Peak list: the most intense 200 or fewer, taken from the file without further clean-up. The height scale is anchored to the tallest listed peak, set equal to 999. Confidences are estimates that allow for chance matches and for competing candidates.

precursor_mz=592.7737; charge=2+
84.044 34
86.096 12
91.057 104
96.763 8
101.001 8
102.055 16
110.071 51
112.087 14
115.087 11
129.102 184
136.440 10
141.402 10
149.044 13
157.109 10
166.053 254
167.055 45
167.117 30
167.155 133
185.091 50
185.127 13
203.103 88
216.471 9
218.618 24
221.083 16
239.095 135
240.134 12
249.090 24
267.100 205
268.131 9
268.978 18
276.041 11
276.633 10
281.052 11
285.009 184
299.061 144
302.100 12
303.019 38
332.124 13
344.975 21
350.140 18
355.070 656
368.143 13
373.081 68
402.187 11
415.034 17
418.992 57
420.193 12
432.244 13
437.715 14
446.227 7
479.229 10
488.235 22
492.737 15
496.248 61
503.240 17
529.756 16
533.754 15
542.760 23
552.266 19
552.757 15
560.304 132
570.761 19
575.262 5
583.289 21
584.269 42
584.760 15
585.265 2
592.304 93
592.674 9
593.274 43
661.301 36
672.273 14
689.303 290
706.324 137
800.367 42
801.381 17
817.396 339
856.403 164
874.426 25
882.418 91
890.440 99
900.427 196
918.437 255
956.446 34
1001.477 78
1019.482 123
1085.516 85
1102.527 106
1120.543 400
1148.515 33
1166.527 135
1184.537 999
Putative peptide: RMNTGEKTTM[Oxidation] [99%]
Peak identities: 166.053 [y1], 267.100 [y2], 368.143 [y3], 496.248 [y4], 402.187 [b3], 503.240 [b4], 689.303 [b6], 817.396 [b7], 918.437 [b8], 1019.482 [b9], 203.103 [y2-CH4SO], 249.090 [y2-H2O], 350.140 [y3-H2O], 432.244 [y4-CH4SO], 672.273 [b6-NH3], 800.367 [b7-NH3], 900.427 [b8-H2O], 1001.477 [b9-H2O], 584.269 [p-NH3 2+], 1184.537 [p], 84.044 [immonium E-H2O], 102.055 [immonium E], 112.087 [immonium R-NH3], 167.055 [y1 13C]

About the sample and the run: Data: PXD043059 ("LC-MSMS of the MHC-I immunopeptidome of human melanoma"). Taxonomy: Homo sapiens. Experimental condition: extract: MHC class I immunoprecipitated peptides. Undigested sample; no protease applied. Spectra were acquired on orbitrap.